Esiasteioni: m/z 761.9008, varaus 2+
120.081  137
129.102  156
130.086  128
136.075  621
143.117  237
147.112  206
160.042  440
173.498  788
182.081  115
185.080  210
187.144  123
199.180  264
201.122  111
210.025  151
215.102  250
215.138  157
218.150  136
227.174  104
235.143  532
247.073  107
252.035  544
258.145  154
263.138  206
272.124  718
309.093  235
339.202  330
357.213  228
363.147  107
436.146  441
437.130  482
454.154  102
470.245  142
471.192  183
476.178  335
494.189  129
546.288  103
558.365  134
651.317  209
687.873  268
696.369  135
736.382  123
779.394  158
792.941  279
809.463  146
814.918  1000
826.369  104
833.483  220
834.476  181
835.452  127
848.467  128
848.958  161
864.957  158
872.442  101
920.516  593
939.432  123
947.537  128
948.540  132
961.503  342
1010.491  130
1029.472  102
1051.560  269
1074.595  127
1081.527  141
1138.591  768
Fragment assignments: y1 +K (147.112), y2 +A (218.150), y5 +NLL (558.365), y7 +FQ (833.483), y8 +S (920.516), y9 +M (1051.560), y10 +S (1138.591), b2 +VD (215.102), b3 +G (272.124), y1-H2O (129.102), y1-NH3 (130.086), y2-NH3 (201.122), int GIS (258.145), F immonium (120.081)
Putative peptide: VDGISMSFQNLLAK [99%]
Modifications: none
Monoisotopic mass: 1521.7861 Da
Error: +0.6 ppm
Share of listed intensity explained: 25%
Bonds covered: 9 of 13
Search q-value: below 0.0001
From protein: AP-3 complex subunit delta-1 (Ap3d1, O54774)
Neutral mass: 1521.787 Da

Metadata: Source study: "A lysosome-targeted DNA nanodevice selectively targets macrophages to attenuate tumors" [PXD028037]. In terms of species, the sample is from Mus musculus. The enzyme used for digestion was trypsin. MS2 spectra: HCD, acquired on Orbitrap Fusion Lumos.